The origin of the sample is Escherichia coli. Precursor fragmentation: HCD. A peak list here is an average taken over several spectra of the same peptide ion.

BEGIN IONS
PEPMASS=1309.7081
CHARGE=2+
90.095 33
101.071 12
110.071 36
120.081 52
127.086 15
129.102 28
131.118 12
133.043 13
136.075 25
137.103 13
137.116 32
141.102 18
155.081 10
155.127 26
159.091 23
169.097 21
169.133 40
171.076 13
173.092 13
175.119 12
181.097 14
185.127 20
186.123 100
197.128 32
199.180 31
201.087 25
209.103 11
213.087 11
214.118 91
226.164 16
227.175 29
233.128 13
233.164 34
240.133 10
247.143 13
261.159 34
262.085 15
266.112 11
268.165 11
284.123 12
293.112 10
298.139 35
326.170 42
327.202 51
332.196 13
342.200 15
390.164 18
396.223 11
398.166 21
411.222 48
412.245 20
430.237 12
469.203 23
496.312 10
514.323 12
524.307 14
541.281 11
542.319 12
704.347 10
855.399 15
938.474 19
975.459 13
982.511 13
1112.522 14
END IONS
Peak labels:
mz,ion
155.127,y1+
982.511,y19++
227.175,b2+
342.200,b3+
542.319,b5+
137.116,y1-H2O+
411.222,b4-H2O+
524.307,b5-H2O+
199.180,a2+
514.323,a5+
110.071,Imm-H
Interpretation: LIDSIIPEPLGGAHR(+10)NPEAMAASLK(+8)
P(correct): 60%